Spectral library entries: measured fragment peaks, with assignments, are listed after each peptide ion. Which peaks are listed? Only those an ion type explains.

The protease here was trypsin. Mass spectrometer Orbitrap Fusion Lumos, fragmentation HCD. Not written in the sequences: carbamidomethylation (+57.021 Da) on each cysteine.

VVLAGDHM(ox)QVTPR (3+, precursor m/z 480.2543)
171.149 90 a(2)
175.119 5 y(1)
199.144 41 b(2)
272.172 16 y(2)
373.220 16 y(3)
442.723 22 y(7)++
496.746 17 y(9)-CH4SO++
528.748 27 y(9)++
532.267 25 y(10)-CH4SO++
564.265 34 y(10)++
588.809 74 y(11)-CH4SO++
600.348 6 y(5)
620.808 100 y(11)++
670.337 6 y(12)++
670.842 7 y(12)++ M+1
683.386 7 y(6)-CH4SO
Reliability: confident